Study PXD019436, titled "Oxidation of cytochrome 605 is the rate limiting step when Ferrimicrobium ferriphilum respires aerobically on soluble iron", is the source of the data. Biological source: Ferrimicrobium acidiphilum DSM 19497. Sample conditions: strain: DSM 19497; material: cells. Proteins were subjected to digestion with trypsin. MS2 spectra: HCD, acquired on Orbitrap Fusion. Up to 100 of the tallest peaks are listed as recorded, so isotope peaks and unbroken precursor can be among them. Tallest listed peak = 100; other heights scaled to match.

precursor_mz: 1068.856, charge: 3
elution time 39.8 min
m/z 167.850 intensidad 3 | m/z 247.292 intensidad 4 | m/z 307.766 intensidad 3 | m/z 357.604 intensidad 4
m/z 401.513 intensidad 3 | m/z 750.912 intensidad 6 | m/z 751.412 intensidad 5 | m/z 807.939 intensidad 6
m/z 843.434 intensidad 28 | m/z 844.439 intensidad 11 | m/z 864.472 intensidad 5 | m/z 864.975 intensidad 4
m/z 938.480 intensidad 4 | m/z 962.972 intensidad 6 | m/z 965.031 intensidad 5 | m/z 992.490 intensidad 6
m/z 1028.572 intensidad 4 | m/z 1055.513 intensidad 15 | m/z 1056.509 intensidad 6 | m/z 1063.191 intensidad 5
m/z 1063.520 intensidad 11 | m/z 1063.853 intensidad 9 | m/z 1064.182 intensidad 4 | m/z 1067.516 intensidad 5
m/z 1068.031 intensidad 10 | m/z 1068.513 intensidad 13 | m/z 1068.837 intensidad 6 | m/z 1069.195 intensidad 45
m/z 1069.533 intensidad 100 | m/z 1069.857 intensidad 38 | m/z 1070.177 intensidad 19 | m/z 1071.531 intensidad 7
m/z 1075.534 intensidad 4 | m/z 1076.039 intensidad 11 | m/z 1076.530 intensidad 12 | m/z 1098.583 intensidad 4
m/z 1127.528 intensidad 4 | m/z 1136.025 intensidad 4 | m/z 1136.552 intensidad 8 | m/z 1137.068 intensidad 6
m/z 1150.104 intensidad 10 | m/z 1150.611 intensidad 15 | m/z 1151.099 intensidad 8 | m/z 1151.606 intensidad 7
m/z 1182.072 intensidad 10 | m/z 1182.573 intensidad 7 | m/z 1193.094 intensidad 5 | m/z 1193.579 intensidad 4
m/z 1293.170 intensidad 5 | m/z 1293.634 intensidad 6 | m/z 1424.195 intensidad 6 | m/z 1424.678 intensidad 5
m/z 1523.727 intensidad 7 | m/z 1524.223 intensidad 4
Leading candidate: MVQDFSLLHPLIDGHGNFGAPDPSTGPAASR (confidence 60%)
Ions assigned: 843.434 y9, 844.439 y9 isotope, 1055.513 y11, 1056.509 y11 isotope, 1063.191 parent-NH3³⁺, 1063.520 parent-NH3³⁺ isotope, 1063.853 parent-NH3³⁺ 2nd isotope, 1064.182 parent-NH3³⁺ 3rd isotope, 1071.531 b9, 1075.534 b20²⁺, 1127.528 y23-NH3²⁺